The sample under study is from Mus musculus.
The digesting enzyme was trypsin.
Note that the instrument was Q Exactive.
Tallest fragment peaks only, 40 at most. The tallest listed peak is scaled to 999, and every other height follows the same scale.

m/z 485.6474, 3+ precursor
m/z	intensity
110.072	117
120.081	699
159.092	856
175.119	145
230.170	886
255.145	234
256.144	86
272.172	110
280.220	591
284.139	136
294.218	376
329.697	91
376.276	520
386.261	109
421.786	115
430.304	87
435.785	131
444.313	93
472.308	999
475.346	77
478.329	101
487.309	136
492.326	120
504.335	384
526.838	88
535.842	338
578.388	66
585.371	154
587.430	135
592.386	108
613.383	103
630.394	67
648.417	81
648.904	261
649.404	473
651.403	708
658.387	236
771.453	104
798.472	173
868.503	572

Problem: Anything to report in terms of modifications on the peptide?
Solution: Yes, this peptide has a TMT 6/10/11-plex tag on the N-terminus and a TMT 6/10/11-plex tag on K1.

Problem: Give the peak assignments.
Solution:
* 230.17 = tag ion
* 159.09 = Imm-W
* 868.50 = y(7)
* 294.22 = b(1)(2+)
* 535.84 = b(5)(2+)
* 255.15 = y(2)-17
* 585.37 = y(5)
* 175.12 = y(1)
* 587.43 = b(1)
* 435.79 = b(3)(2+)
* 492.33 = b(4)(2+)
* 272.17 = y(2)
* 592.39 = b(6)(2+)
* 771.45 = y(6)
* 526.84 = b(5)-18(2+)

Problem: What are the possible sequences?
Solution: [+229.1629]-K[+229.1629]PWISLPR (very high)

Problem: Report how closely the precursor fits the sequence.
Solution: The expected m/z is 485.6464, making the error +2.0 ppm.

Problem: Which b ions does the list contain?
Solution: b1, b3, b4, b5 and b6.